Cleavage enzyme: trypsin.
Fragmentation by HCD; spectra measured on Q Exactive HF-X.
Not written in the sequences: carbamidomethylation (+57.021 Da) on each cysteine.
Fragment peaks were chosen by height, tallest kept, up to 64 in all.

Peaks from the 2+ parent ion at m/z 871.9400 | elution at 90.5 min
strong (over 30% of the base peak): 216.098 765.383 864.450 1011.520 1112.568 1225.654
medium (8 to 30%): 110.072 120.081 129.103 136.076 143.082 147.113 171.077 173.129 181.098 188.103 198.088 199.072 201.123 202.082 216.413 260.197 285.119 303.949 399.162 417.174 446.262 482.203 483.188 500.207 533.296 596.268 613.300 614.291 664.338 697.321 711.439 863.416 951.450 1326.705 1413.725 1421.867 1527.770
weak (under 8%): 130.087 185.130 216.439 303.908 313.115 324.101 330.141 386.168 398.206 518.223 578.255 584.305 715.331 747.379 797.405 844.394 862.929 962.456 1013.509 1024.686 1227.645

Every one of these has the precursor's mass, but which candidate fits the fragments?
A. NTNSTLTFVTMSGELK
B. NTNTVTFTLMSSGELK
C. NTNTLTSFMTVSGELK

A fits best.

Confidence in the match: confident
Ion assignments: 120.081 = imm F, 129.103 = y1-H2O, 130.087 = y1-NH3, 147.113 = y1, 173.129 = int. VT-CO, 188.103 = a2, 198.088 = b2-H2O, 199.072 = b2-NH3, 201.123 = int. VT, 202.082 = int. NS, 216.098 = b2, 260.197 = y2, 313.115 = b3-NH3, 330.141 = b3, 399.162 = b4-H2O, 417.174 = b4, 446.262 = y4, 500.207 = b5-H2O, 518.223 = b5, 533.296 = y5, 613.300 = b6-H2O, 664.338 = y6, 715.331 = b7-NH3, 747.379 = y7-H2O, 765.383 = y7, 862.929 = p-H2O(2+), 863.416 = p-NH3(2+), 864.450 = y8, 1011.520 = y9, 1112.568 = y10, 1225.654 = y11, 1326.705 = y12, 1413.725 = y13, 1527.770 = y14